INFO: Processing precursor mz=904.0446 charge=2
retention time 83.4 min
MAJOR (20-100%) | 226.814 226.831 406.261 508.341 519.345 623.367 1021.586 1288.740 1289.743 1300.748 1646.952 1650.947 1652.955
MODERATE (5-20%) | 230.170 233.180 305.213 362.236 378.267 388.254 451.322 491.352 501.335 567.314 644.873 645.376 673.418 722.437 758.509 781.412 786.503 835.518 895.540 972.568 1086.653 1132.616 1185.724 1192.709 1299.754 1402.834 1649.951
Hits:
1. (tmtpro)-TLPGIGELVDGK(tmtpro) - 99%
Mods: a TMTpro tag on the N-terminus and a TMTpro tag on K12
Mass error: -0.1 ppm
Backbone bonds with an ion: 9 of 11
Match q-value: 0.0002
Species: Bdellovibrio bacteriovorus
Observed mass: 1806.075 Da
Order not fixed by the main ion series: P3-G4, G6-E7
Peaks accounted for:
305.213  tag ion
378.267  a1
406.261  b1
451.322  y1
491.352  a2
501.335  b2-H2O
508.341  y2
519.345  b2
567.314  int. PGIGEL
623.367  y3
644.873  y10^2
645.376  y10^2 13C
673.418  b4
722.437  y4
758.509  a5
786.503  b5
835.518  y5
972.568  b7
1021.586  y7
1288.740  y10
1299.754  b10

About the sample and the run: The origin of the sample is Bdellovibrio bacteriovorus HD100. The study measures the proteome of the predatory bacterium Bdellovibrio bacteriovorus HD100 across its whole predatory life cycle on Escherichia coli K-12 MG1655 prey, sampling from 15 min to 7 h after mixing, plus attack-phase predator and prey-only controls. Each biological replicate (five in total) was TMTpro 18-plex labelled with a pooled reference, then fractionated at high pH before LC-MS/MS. The sample: strain: HD100 and K-12 MG1655; material: cell pellet; genotype: wild type; medium: Ca/HEPES buffer. The digestion used trypsin. Spectrometer: Orbitrap Fusion Lumos.